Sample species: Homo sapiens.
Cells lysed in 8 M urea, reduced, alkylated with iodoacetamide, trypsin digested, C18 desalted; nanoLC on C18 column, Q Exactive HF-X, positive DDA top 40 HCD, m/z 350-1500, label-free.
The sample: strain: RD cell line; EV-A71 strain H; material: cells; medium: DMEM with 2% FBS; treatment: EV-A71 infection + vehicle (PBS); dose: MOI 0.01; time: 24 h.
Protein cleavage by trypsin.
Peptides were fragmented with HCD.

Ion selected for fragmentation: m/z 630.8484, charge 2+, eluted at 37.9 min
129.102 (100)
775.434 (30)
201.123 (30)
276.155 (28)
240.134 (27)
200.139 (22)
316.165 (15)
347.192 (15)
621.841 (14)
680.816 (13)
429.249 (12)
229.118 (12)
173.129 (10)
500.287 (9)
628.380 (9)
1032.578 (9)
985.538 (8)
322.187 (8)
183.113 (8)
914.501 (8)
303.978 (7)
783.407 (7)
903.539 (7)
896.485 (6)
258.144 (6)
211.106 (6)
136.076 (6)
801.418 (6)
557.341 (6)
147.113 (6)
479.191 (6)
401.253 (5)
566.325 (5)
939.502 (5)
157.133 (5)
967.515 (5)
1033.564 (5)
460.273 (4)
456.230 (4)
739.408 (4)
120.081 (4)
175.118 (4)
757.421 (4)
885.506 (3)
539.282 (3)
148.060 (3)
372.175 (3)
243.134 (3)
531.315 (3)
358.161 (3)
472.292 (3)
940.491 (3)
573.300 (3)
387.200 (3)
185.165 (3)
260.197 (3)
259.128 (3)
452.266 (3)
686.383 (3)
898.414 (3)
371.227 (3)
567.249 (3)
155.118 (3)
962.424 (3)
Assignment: EVEKPFAIAKE
Confidence: 99%
Other possibilities: -
Modifications: none; Monoisotopic mass: 1259.6762 Da; From protein: Peptidyl-prolyl cis-trans isomerase B (PPIB, P23284); Location: 206-216; Taxon: Homo sapiens
Interpreted peaks: 148.060 (y1), 276.155 (y2), 347.192 (y3), 460.273 (y4), 531.315 (y5), 775.434 (y7), 903.539 (y8), 452.266 (y8(2+)), 1032.578 (y9), 566.325 (y10(2+)), 229.118 (b2), 358.161 (b3), 801.418 (b7), 914.501 (b8), 985.538 (b9), 258.144 (y2-H2O), 259.128 (y2-NH3), 757.421 (y7-H2O), 211.106 (b2-H2O), 783.407 (b7-H2O), 896.485 (b8-H2O), 967.515 (b9-H2O), 201.123 (a2), 621.841 (prec-H2O(2+)), 200.139 (AK internal), 316.165 (PFA internal), 429.249 (PFAI internal), 500.287 (PFAIA internal), 628.380 (PFAIAK internal), 120.081 (F immonium)